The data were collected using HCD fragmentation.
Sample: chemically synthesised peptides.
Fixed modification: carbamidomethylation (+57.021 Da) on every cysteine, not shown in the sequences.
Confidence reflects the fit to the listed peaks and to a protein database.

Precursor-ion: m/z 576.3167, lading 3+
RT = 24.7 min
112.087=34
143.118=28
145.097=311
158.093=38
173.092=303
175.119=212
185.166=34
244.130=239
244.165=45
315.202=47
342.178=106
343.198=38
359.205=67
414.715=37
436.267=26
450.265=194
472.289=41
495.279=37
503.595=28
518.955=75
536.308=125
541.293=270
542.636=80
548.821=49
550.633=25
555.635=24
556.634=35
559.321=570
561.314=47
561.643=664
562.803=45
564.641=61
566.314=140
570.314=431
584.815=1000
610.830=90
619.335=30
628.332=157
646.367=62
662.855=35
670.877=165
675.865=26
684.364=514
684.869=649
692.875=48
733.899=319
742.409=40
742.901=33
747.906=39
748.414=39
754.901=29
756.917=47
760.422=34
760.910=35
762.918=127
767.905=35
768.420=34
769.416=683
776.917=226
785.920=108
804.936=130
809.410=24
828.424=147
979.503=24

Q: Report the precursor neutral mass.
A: 1725.928 Da = 3 × (m/z − 1.00728).

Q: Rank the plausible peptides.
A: TAAVFRPRPGDSLPSR
Probability: 99%

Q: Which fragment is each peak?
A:
mz,ion
175.119,y1
359.205,y3
472.289,y4
559.321,y5
828.424,y8
414.715,y8(2+)
541.293,y10(2+)
692.875,y12(2+)
742.409,y13(2+)
495.279,y13(3+)
518.955,y14(3+)
542.636,y15(3+)
173.092,b2
244.130,b3
343.198,b4
646.367,b6
450.265,b8(2+)
584.815,b11(2+)
628.332,b12(2+)
684.869,b13(2+)
776.917,b15(2+)
158.093,y1-17
342.178,y3-17
610.830,y11-17(2+)
684.364,y12-17(2+)
733.899,y13-17(2+)
769.416,y14-17(2+)
804.936,y15-17(2+)
675.865,b13-18(2+)
767.905,b15-18(2+)
145.097,a2
315.202,a4
570.314,parent-18(3+)
112.087,Imm-R-17